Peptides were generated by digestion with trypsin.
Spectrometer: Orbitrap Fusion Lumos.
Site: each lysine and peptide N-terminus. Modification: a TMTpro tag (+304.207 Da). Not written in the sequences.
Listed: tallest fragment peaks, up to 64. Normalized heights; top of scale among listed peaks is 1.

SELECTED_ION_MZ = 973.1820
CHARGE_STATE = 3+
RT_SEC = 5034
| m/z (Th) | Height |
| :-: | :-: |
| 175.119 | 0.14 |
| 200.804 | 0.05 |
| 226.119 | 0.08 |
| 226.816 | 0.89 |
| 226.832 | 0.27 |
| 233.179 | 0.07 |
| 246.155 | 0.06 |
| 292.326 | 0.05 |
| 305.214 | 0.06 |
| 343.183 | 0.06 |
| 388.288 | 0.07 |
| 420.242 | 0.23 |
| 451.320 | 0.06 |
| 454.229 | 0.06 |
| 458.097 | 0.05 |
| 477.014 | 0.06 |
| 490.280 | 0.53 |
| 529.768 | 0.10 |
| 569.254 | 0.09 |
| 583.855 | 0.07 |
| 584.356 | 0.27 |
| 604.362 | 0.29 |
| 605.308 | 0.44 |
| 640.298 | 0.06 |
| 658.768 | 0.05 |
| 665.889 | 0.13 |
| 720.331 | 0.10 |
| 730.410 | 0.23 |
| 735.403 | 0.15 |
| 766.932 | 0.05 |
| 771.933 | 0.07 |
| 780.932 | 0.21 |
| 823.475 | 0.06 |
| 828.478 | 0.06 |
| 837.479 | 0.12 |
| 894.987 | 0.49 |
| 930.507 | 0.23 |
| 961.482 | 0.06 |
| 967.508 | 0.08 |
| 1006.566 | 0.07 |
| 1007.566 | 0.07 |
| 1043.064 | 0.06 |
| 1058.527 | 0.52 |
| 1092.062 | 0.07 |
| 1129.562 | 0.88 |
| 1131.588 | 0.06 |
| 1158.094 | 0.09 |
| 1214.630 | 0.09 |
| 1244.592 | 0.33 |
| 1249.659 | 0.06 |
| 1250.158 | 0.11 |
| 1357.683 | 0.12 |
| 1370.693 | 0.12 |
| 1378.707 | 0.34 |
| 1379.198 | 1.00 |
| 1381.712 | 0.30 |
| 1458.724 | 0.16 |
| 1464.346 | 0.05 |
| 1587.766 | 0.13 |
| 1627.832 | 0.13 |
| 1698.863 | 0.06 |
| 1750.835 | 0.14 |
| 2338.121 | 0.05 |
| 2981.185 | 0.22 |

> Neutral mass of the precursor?
2916.524 Da. Working: subtract the proton mass 1.00728 from the m/z, then multiply by 3.

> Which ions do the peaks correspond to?
y1	175.119
y2	246.155
y4	490.280
y5	605.308
y6	720.331
y8	961.482
y9	1058.527
y9++	529.768
y10	1129.562
y11	1244.592
y12	1357.683
y13	1458.724
y14	1587.766
y15	1750.835
y16++	1092.062
y19++	1249.659
b1	420.242
b3	604.362
b4	735.403
b5++	584.356
b6++	665.889
b7++	730.410
b8++	780.932
b9++	837.479
b10++	894.987
b11++	930.507
b13++	1043.064
b16++	1214.630
b8-H2O++	771.933
b9-H2O++	828.478
precursor-NH3+++	967.508
int(PQ)	226.119
int(PQID)	454.229
int(PQIDD)	569.254
intact tag	305.214
y19++ isotope	1250.158

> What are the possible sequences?
1) DALMKYETIDAPQIDDLMAR - 99%